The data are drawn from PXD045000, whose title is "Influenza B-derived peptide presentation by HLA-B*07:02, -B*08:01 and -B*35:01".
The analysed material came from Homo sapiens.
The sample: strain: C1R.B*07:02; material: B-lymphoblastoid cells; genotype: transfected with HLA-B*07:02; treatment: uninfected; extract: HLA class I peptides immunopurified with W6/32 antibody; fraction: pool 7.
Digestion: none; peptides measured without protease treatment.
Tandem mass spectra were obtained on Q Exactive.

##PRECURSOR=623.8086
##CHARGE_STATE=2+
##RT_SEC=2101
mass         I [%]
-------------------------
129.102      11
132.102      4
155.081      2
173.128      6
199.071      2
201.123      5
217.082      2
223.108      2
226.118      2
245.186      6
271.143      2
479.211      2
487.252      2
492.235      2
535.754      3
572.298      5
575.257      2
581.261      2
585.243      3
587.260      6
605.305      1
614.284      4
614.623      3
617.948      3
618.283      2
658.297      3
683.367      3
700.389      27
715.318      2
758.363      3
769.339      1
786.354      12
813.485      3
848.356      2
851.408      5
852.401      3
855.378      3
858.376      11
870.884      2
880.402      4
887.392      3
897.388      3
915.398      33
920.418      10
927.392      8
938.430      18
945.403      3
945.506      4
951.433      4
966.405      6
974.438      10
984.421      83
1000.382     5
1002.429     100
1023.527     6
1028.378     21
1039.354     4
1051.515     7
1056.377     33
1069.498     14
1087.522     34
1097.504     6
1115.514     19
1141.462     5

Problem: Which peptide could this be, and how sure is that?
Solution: {"GPM[+15.9949]ERAGAESIL": 0.99}

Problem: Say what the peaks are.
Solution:
ion	m/z
y1	132.10
b2	155.08
internal-SI-CO	173.13
internal-ES-H2O	199.07
internal-SI	201.12
internal-ES	217.08
y2	245.19
b5	587.26
b6	658.30
b7	715.32
a8	758.36
b8	786.35
b9-H2O	897.39
b9	915.40
b10-CH4SO	938.43
y9	945.51
a10	974.44
b10-H2O	984.42
b10	1002.43
b11-CH4SO	1051.52
a11	1087.52
b11-H2O	1097.50
b11	1115.51

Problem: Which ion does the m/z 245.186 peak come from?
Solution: m/z 245.186 is identified as y2, representing the last 2 residues (IL), charge 1+.

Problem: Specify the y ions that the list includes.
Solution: y1, y2 and y9.